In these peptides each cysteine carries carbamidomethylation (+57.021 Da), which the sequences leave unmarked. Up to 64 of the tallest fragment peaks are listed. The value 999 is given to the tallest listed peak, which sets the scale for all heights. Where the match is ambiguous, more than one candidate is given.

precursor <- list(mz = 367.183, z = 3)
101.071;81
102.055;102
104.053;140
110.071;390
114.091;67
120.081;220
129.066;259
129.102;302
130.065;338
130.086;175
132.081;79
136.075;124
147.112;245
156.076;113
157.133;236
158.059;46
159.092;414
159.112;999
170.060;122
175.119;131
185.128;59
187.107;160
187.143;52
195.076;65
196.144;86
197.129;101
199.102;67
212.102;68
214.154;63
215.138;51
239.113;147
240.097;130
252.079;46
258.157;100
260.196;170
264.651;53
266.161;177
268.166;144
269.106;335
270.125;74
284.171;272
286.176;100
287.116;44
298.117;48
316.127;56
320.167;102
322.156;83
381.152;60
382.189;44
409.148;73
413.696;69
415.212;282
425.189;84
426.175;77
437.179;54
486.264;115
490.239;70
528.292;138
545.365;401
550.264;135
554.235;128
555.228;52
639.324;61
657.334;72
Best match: QQWEIMHK
Probability: 99%
Other contenders: n/a
Elemental formula: C49H74N14O13S; Theoretical neutral mass: 1098.5280 Da; Backbone bonds with an ion: 5 of 7; Source protein: Radial spoke head protein 3 homolog (RSPH3, Q86UC2); Organism: Homo sapiens
What each peak is: imm(W) 159.092; imm(H) 110.071; y1-18 129.102; y3 415.212; y2 284.171; y1 147.112; y2-18 266.161; y1-17 130.086; b2-18 239.113; imm(M) 104.053; y4 528.292; b2-17 240.097; b4-18 554.235; y5-18(2+) 320.167; imm(E) 102.055; b3-18 425.189; a1 101.071; b3-17 426.175; y5 657.334; y6-17(2+) 413.696; y5-18 639.324; y4(2+) 264.651; internal-IMH 382.189

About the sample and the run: The sample material stems from Homo sapiens. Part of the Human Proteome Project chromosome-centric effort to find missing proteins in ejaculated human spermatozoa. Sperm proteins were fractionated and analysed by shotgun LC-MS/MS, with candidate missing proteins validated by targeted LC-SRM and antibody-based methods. The protein sample was treated with trypsin for digestion. Fragmentation was carried out by HCD.